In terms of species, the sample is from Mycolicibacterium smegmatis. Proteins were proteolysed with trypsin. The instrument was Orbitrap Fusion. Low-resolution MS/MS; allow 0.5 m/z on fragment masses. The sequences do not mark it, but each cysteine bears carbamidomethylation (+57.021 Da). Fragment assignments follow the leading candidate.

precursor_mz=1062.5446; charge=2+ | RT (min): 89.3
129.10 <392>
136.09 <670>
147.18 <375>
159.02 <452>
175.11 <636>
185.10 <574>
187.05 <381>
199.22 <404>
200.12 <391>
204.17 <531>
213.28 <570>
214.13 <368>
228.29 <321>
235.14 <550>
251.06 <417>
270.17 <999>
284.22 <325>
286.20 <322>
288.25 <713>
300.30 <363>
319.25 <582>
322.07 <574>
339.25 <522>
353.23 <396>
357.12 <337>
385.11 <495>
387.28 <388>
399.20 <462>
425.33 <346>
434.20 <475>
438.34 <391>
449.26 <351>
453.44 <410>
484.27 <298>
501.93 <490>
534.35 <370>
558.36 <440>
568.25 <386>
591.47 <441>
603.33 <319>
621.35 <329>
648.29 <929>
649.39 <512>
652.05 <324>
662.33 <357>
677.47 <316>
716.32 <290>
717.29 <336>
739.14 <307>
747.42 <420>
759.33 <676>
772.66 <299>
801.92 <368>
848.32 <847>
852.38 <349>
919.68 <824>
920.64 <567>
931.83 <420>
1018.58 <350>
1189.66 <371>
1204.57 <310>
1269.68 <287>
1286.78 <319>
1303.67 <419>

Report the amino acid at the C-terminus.
The residue is lysine (K).

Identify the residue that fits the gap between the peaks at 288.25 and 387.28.
Gap: 99.03 | Match: valine (V) | Residue mass: 99.07

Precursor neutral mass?
First m/z − 1.00728, then × 2: 2123.075 Da.

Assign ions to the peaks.
ion	m/z
y1-H2O	129.10
imm. Y	136.09
y1 or a2	147.18
b2	175.11
y2	204.17
b3-H2O	270.17
b3	288.25
y3	319.25
b4	387.28
y4	434.20
y6	648.29
y6 isotope	649.39
y7	747.42
y8	848.32
y9	919.68
y9 isotope	920.64
y10	1018.58
y12	1189.66
y13	1303.67

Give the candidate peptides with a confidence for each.
* SSLVSYALNGNVATVTLDDGK (near certain)